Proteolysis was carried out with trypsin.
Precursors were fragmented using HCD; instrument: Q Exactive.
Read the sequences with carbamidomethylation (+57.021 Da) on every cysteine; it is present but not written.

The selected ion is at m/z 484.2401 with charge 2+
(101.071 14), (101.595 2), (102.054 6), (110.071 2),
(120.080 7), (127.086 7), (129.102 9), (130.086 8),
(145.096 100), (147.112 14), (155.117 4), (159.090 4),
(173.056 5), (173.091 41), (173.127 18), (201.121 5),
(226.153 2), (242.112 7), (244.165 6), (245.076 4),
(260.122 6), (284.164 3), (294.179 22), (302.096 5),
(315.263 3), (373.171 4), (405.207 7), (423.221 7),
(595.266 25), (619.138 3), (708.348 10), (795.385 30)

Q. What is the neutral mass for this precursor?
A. The calculation (m/z − 1.00728) × 2 returns 966.466 Da.

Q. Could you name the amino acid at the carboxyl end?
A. The residue is lysine (K).

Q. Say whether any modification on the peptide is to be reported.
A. No.

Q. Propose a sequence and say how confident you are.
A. TASLGDEFK [near certain]

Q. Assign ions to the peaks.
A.
102.054 → imm. E
120.080 → imm. F
129.102 → y1-H2O
130.086 → y1-NH3
145.096 → a2
147.112 → y1
173.056 → internal-GD
173.091 → b2
173.127 → internal-SL-CO
201.121 → internal-SL
242.112 → b3-H2O
245.076 → internal-DE
260.122 → b3
294.179 → y2
302.096 → internal-GDE
373.171 → internal-SLGD
405.207 → y3-H2O
423.221 → y3
595.266 → y5
708.348 → y6
795.385 → y7

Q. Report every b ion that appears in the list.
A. b2 and b3.

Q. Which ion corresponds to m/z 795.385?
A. Assignment for m/z 795.385: y7, i.e. the last 7 residues (SLGDEFK), charge 1+.

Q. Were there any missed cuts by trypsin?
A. None were missed.

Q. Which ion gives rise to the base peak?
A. m/z 145.096 = a2; the first 2 residues (TA), charge 1+, minus CO.